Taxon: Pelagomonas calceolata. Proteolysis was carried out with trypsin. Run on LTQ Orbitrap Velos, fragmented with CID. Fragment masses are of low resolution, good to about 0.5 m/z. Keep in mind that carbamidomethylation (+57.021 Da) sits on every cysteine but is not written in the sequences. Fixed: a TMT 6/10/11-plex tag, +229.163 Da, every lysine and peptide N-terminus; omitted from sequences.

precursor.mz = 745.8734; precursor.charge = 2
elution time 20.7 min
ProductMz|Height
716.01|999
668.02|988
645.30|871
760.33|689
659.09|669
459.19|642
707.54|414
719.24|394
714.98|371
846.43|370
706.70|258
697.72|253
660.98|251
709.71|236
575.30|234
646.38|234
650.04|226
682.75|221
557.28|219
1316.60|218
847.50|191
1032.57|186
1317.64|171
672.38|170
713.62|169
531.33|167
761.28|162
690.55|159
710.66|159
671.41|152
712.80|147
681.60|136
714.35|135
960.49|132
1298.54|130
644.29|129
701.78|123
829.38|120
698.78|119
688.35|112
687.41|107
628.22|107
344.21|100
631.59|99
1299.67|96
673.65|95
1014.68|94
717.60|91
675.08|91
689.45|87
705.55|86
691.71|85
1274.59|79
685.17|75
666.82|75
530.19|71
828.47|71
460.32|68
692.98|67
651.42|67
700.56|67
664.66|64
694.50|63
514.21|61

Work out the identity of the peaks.
344.21 = b1+, 459.19 = b2+, 460.32 = b2+ iso1, 514.21 = y4-NH3+, 530.19 = b3+, 531.33 = y4+, 628.22 = b4-NH3+, 645.30 = b4+, 646.38 = b4+ iso1, 659.09 = b10++, 714.35 = y6-NH3+, 760.33 = b5+, 761.28 = b5+ iso1, 828.47 = y7-H2O+, 829.38 = y7-NH3+, 846.43 = y7+, 847.50 = y7+ iso1, 960.49 = b7+, 1032.57 = y9+, 1298.54 = b10-H2O+, 1299.67 = b10-H2O+ iso1, 1316.60 = b10+, 1317.64 = b10+ iso1

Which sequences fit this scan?
NDADDAEVTRR
Probability correct: 0.99

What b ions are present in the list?
b1, b2, b3, b4, b5, b7 and b10.

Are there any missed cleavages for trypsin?
1, C-terminal to R10.